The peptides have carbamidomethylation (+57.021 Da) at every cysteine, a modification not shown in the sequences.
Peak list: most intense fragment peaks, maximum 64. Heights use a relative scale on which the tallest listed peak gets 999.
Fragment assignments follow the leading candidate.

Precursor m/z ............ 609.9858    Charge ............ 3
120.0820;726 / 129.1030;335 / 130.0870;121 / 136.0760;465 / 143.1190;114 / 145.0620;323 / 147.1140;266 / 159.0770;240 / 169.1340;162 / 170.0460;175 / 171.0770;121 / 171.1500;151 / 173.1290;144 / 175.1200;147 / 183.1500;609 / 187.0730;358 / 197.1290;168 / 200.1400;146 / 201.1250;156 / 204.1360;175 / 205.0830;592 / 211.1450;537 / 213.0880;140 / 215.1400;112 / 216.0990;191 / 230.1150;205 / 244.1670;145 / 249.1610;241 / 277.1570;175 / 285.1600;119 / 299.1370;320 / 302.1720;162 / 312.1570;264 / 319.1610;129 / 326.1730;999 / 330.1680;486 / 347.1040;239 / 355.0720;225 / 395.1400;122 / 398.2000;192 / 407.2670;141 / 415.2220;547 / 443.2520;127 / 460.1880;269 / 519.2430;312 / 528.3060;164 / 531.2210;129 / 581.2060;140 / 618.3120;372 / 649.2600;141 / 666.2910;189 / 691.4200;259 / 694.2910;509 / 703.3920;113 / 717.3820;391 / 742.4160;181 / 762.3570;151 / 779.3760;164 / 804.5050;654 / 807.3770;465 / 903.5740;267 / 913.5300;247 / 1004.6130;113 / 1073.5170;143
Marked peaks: 147.1140 (y(1) +K); 204.1360 (y(2) +G); 319.1610 (y(3) +D); 519.2430 (y(5) +AE); 618.3120 (y(6) +V); 717.3820 (y(7) +V); 330.1680 (b(3) +(+27.99)-TTV); 443.2520 (b(4) +I); 129.1030 (y(1)-H2O); 130.0870 (y(1)-NH3); 213.0880 (b(2)-H2O); 312.1570 (b(3)-H2O); 302.1720 (a(3))
First choice: (+27.99)-TTVITQGADPVVVAEDGK
ID confidence: 35%
Also possible: -

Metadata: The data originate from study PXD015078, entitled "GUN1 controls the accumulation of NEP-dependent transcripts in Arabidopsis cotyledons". Derived from Arabidopsis thaliana. The sample: strain: Col-0; genotype: wild type; material: seedlings (cotyledons); treatment: lincomycin; time: 6 days after sowing; extract: soluble protein fraction. Digested with trypsin. Instrument | Q Exactive.